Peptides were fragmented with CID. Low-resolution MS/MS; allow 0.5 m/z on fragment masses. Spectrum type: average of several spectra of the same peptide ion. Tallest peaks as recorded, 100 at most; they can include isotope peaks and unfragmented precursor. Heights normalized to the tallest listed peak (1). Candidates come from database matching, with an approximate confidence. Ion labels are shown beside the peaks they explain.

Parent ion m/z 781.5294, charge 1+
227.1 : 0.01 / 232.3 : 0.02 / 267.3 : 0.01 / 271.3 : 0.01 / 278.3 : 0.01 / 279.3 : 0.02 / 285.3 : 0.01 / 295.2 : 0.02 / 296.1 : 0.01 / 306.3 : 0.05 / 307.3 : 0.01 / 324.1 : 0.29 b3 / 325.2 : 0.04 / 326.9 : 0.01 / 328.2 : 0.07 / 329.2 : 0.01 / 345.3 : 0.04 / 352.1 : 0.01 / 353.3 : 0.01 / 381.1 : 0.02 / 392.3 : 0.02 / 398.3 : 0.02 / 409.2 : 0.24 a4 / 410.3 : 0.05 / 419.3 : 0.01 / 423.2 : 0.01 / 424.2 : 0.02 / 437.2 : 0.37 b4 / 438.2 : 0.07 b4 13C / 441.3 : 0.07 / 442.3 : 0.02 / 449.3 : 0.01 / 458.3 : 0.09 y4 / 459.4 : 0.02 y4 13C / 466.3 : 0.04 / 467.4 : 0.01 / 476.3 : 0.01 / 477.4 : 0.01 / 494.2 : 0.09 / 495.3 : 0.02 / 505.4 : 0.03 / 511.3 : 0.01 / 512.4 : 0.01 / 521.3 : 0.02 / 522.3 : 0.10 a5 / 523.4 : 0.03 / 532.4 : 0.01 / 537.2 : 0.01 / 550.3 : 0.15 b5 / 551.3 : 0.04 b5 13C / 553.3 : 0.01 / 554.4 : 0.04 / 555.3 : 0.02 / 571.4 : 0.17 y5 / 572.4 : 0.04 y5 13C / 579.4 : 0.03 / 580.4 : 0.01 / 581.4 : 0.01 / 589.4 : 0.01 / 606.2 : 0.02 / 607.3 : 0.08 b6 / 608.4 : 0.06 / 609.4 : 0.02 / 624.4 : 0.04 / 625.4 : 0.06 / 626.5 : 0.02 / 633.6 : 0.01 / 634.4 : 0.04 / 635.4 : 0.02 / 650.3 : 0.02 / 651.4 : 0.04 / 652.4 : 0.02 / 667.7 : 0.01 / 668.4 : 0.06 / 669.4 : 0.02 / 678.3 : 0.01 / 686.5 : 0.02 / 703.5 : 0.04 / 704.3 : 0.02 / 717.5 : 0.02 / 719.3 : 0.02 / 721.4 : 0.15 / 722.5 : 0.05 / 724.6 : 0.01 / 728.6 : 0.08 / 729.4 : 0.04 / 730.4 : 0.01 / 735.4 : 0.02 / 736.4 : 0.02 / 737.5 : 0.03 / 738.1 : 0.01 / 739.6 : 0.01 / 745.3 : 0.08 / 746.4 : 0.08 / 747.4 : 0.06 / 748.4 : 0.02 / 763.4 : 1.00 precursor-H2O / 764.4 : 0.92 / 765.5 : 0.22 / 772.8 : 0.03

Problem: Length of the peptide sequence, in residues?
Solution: Residues: 7.

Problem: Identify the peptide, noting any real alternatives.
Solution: IPLIIGR, probability 0.99